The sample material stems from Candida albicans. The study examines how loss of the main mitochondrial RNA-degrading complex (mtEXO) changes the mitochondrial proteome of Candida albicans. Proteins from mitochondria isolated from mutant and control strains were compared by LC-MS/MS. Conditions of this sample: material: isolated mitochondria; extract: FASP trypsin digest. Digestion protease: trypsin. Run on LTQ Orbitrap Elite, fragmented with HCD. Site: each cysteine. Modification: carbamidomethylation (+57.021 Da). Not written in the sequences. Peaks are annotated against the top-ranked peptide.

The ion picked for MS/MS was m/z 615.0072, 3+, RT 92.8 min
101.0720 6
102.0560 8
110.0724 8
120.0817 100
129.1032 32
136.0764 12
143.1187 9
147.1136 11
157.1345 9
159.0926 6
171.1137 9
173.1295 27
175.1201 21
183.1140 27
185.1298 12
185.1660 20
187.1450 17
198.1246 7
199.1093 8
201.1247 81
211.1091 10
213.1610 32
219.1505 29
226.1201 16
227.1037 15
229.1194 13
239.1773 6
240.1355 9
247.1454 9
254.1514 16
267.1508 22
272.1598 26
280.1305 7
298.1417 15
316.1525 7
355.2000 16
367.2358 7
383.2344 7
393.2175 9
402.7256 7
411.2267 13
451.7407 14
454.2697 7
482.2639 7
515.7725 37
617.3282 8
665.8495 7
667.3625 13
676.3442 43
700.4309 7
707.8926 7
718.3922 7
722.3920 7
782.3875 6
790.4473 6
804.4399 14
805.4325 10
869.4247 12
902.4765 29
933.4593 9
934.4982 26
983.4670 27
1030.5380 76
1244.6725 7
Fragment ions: 102.0560 is a1, 120.0817 is F immonium, 143.1187 is internal AV-CO, 157.1345 is internal LA-CO, 171.1137 is internal AV, 175.1201 is y1, 185.1298 is internal LA, 199.1093 is internal PE-CO, 201.1247 is a2, 211.1091 is b2-H2O, 227.1037 is internal PE, 229.1194 is b2, 254.1514 is internal SLA-H2O, 272.1598 is internal SLA, 298.1417 is b3-H2O, 316.1525 is b3, 355.2000 is internal PEK, 402.7256 is y7^2, 411.2267 is b4-H2O, 482.2639 is b5-H2O, 515.7725 is y9^2, 676.3442 is y6, 707.8926 is y13^2, 804.4399 is y7, 1030.5380 is y9, 1244.6725 is y11
Peptide call: EVSLAVTIPEKPGEFAR, probability 0.99
Elemental formula: C83H135N21O26
Calculated monoisotopic mass: 1841.9887 Da
Mass error: +6.0 ppm
Matched intensity: 53%
Bonds covered: 8 of 16
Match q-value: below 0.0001
From protein: Threonine dehydratase (ILV1, Q59P56)
Residues: 390-406
Protein's organism: Candida albicans
Residues the ladder does not order: E1-V2, A5-V6, T7-I8, P9-E10, P12-A16